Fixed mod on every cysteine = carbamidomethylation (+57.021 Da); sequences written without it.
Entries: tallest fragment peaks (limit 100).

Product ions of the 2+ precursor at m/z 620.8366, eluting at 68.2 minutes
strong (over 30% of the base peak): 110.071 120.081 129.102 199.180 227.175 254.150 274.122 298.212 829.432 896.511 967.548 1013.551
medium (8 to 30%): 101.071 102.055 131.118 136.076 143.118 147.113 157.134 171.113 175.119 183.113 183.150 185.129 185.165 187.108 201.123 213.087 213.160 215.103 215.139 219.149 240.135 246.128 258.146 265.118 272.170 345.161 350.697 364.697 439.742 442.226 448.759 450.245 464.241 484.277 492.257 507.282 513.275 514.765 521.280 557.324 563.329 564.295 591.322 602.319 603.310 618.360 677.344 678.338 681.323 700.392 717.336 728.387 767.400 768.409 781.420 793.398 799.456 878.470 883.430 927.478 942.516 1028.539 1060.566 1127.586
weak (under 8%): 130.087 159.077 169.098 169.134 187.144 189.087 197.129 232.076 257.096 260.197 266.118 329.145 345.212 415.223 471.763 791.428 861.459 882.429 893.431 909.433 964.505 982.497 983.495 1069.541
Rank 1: ICAPVHIFQR
Match confidence: moderate
Also possible: LCAPVHIFQR - very weak
The I/L forms fit the peaks equally well.
Precursor neutral mass: 1239.659 Da
Peak annotations under the best match:
101.071  immonium Q
110.071  immonium H
120.081  immonium F
175.119  y1
246.128  a2
274.122  b2
345.161  b3
350.697  y5 2+
448.759  y7 2+
450.245  y3
484.277  y8 2+
563.329  y4
564.295  y9 2+
678.338  b6
700.392  y5
791.428  b7
799.456  y6
896.511  y7
967.548  y8
1127.586  y9
Probable second peptide in the scan: IIALTHVGYPR/2 at m/z 620.36, with b2 227.175, y2 272.170, b3 298.212, y4 492.257, y5 591.322, y6 728.387, y7 829.432, y8 942.516, y9 1013.551

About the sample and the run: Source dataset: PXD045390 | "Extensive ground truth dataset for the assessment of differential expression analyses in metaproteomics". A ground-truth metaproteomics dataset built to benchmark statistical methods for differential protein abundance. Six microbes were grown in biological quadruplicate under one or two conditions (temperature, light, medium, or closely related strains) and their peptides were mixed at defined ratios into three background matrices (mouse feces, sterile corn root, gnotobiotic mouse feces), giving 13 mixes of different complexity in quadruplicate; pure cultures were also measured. Cleavage enzyme: trypsin. Setup: Orbitrap Exploris 480, HCD.